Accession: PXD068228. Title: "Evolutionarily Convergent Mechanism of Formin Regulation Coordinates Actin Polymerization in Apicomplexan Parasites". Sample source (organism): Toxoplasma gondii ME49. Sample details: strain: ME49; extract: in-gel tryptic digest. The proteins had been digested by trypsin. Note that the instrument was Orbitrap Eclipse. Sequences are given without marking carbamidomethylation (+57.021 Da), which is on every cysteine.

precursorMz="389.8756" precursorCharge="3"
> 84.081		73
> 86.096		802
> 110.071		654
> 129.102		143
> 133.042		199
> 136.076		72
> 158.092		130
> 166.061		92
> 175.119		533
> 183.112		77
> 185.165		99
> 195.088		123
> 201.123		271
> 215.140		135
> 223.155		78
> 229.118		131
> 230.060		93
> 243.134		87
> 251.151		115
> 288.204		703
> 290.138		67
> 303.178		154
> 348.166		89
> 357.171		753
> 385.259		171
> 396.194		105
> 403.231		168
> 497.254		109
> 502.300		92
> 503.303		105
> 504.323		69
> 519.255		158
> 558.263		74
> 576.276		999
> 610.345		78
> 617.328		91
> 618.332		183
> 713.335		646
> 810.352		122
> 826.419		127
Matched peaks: 576.276 = y6 | 86.096 = L/I immonium | 357.171 = y7^2 | 110.071 = H immonium | 713.335 = y7 | 175.119 = y1 | 201.123 = internal EV-CO | 519.255 = y5 | 303.178 = y3 | 215.140 = a2 | 229.118 = internal EV | 158.092 = y1-NH3 | 826.419 = y8 | 195.088 = internal HG | 251.151 = internal IH | 497.254 = b10^2 | 348.166 = y7-H2O^2 | 243.134 = b2 | 223.155 = internal IH-CO | 558.263 = y6-H2O
ID: IEVIHGSEGAR
Assignment confidence: 99%
Modifications: none | Monoisotopic mass: 1166.6044 Da | Precursor mass error: +0.5 ppm | Bond coverage: 7 of 10 | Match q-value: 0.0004